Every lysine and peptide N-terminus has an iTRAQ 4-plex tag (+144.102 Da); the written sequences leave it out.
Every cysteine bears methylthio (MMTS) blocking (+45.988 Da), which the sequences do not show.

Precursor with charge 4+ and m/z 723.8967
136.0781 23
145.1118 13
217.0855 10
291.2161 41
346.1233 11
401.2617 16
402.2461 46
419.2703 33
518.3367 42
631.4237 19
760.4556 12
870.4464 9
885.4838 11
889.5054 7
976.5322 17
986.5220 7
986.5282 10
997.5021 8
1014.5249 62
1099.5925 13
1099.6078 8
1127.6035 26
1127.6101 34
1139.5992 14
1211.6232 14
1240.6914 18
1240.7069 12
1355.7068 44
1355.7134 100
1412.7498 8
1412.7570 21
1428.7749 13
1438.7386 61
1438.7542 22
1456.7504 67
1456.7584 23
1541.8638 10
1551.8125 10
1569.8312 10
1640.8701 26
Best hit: INERVEELLDTIAIYSEELVQK [0.99]
PTMs: only the fixed ones | Chemical formula: C123[13C]6H214N30[15N]2O42 | Error: -5.5 ppm | Intensity explained: 66% | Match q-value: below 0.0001 | From protein: YtxH domain-containing protein (DN052_14240, A0A2W1K0I4) | Taxon: Acidithiobacillus ferrooxidans | Residues the ladder does not order: I1-E6
Interpreted peaks:
136.0781 23 imm(Y)
145.1118 13 ?
217.0855 10 ?
291.2161 41 y(1)
346.1233 11 int(SEE)
401.2617 16 y(2)-H2O
402.2461 46 y(2)-NH3
419.2703 33 y(2)
518.3367 42 y(3)
631.4237 19 y(4)
760.4556 12 y(5)
870.4464 9 ?
885.4838 11 b(6)
889.5054 7 y(6)
976.5322 17 y(7)
986.5220 7 ?
986.5282 10 a(7)
997.5021 8 b(7)-NH3
1014.5249 62 b(7)
1099.5925 13 ?
1099.6078 8 a(8)
1127.6035 26 ?
1127.6101 34 b(8)
1139.5992 14 y(8)
1211.6232 14 ?
1240.6914 18 ?
1240.7069 12 b(9)
1355.7068 44 ?
1355.7134 100 b(10)
1412.7498 8 ?
1412.7570 21 ?
1428.7749 13 a(11)
1438.7386 61 ?
1438.7542 22 b(11)-H2O
1456.7504 67 ?
1456.7584 23 b(11)
1541.8638 10 ?
1551.8125 10 b(12)-H2O
1569.8312 10 b(12)
1640.8701 26 b(13)

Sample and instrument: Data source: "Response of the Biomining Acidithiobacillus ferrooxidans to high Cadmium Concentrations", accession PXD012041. This one is from Acidithiobacillus ferrooxidans ATCC 53993. Sample conditions: strain: ATCC 53993; material: cells; itraq mix: control (114), adapted to 100 mM CdSO4 (115), 60 min shock in 75 mM CdSO4 (116). For digestion, trypsin was used. Instrument | TripleTOF 5600.